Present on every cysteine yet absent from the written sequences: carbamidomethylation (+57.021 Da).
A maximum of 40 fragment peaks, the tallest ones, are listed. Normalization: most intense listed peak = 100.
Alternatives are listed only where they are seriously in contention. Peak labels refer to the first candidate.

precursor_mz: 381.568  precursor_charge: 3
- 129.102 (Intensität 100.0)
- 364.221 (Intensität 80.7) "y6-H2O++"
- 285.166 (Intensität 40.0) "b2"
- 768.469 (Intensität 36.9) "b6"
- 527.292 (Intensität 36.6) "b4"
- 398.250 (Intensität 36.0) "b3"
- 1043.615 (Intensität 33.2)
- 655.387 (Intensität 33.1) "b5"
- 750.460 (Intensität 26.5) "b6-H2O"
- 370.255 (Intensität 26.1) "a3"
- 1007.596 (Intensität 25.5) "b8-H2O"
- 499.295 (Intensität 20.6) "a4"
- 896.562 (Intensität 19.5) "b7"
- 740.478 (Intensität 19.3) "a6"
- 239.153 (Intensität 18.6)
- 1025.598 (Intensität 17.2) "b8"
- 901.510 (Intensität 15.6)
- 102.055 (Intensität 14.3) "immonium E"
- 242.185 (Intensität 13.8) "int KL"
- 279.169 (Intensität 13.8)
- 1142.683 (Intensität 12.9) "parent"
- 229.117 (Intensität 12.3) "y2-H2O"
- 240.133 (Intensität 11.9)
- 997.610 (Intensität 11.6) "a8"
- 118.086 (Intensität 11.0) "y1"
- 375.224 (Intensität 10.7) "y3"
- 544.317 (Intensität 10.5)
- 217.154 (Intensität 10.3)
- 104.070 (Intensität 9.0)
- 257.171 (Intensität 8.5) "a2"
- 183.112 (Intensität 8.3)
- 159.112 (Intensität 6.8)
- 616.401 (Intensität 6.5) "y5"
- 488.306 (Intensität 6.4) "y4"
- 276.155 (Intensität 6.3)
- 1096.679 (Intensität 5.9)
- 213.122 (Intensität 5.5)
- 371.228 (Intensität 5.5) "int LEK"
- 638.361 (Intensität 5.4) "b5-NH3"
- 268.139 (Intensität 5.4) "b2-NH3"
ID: RQLEKLKEV, probability 95%
Molecular formula: C50H91N15O15
Monoisotopic mass: 1141.6819 Da
Backbone bonds with an ion: 7 of 8
Source protein: THAP domain-containing protein 1 (THAP1, Q9NVV9)
Measured neutral mass: 1141.682 Da
Order not shown by the fragments: R1-Q2

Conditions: The study looks for mycobacterial peptides presented by HLA molecules on THP-1 macrophages infected with BCG, to find new tuberculosis vaccine antigens. HLA class I (W6/32) peptides were eluted from infected cells under several conditions (live or heat-killed BCG, with or without IFN-gamma plus anti-IL10, harvested at 1 or 7 days). Each sample was split into two HPLC fraction pools. Sample conditions: organism: Homo sapiens infected with Mycobacterium bovis BCG; strain: THP-1; material: macrophage-like cells (PMA-differentiated); treatment: infection with BCG-GFP; extract: HLA class I-bound peptides (W6/32 immunoprecipitation); fraction: pooled even HPLC fractions. No protease digestion was performed before the peptides were measured. Instrument of acquisition: Orbitrap Fusion Lumos.